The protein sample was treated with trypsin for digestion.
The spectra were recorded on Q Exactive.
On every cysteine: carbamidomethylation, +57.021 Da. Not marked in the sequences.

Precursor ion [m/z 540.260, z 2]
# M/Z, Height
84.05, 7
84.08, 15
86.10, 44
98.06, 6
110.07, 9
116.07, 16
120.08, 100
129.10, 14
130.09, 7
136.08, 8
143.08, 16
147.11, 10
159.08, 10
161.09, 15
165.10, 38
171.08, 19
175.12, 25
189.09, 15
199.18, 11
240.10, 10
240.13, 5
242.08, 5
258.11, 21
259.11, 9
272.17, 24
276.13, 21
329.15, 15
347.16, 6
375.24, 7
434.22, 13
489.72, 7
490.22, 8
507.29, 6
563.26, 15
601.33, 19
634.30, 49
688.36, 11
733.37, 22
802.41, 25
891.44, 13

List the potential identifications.
STSAVAEMQR 99%

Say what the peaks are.
y5 (634.30), y1 (175.12), y6 (733.37), b3-H2O (258.11), b2-H2O (171.08), b2 (189.09), y4 (563.26), a2 (161.09), b4-H2O (329.15), y8 (891.44), y3 (434.22), immonium E-H2O (84.05), b4 (347.16)
Looks chimeric with: FQNSPEVTR, charge 2, m/z 539.27; its peaks: b2 (276.13), y3 (375.24), y5 (601.33), y6 (688.36), y7 (802.41)